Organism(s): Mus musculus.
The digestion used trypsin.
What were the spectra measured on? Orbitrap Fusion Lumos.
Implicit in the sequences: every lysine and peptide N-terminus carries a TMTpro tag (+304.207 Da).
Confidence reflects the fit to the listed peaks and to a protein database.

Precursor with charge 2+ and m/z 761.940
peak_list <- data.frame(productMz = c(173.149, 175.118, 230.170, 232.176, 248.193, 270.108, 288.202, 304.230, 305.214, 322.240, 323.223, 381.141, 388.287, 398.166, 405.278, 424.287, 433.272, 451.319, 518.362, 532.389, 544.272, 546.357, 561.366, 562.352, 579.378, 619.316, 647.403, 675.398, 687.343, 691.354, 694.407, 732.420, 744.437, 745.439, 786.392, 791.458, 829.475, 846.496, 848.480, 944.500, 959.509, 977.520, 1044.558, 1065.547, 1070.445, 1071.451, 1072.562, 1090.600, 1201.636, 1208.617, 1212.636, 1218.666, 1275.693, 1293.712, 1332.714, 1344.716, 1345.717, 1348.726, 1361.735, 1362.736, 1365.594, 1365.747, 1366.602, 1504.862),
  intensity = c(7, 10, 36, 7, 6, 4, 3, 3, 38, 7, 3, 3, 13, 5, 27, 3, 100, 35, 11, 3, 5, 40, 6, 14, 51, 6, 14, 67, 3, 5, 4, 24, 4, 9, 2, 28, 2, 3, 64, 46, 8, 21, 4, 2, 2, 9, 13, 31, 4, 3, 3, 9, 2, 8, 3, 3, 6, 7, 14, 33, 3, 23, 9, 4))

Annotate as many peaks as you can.
451.32 y1 +K
579.38 y2 +Q
694.41 y3 +D
791.46 y4 +P
848.48 y5 +G
977.52 y6 +E
1090.60 y7 +L
433.27 b1 +Q
546.36 b2 +L
675.40 b3 +E
732.42 b4 +G
829.48 b5 +P
944.50 b6 +D
1072.56 b7 +Q
561.37 y2-H2O
562.35 y2-NH3
959.51 y6-H2O
405.28 a1
518.36 a2
647.40 a3
1044.56 a7
270.11 GPD internal
398.17 GPDQ internal
305.21 cleaved tag

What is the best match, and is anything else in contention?
QLEGPDQK
Chance of being right: 0.99